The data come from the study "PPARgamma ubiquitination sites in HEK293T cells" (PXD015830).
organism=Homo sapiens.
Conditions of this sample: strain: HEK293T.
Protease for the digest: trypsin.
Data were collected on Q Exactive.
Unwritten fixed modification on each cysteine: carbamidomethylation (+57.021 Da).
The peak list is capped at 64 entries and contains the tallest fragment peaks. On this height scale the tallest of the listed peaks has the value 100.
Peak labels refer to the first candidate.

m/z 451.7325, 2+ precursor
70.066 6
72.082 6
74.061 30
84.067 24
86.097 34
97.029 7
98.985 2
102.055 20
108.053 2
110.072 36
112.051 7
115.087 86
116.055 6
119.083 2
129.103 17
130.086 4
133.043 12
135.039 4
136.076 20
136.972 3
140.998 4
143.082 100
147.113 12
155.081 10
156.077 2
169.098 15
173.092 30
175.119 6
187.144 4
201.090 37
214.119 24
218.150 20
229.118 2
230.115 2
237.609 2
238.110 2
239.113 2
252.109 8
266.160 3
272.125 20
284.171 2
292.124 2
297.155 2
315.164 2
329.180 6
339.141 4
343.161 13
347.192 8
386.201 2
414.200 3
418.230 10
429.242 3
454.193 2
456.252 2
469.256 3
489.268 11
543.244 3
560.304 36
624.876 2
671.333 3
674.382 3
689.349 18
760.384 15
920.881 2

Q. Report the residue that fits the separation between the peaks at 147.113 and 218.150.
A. The step is 71.037; alanine (A) has residue mass 71.037 and matches it.

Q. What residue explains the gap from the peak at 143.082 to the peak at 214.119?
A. Taking the difference yields 71.037, in agreement with alanine (A), residue mass 71.037.

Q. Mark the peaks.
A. y1 +K 147.113 | y2 +A 218.150 | y3 +E 347.192 | y4 +A 418.230 | y5 +A 489.268 | y6 +A 560.304 | y7 +E 689.349 | y8 +A 760.384 | b2 +AA 143.082 | b3 +A 214.119 | b4 +E 343.161 | b5 +A 414.200 | y1-H2O 129.103 | y1-NH3 130.086 | y3-H2O 329.180 | y7-H2O 671.333 | a2 115.087 | a4 315.164 | a5 386.201 | int AAE 272.125 | imm E 102.055

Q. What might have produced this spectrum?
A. AAAEAAAEAK (99%)

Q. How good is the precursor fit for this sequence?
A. Theory gives m/z 451.7325; the error is then -0.1 ppm.

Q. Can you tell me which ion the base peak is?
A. Ion: b2. m/z: 143.082. Corresponds to the first 2 residues (AA), charge 1+.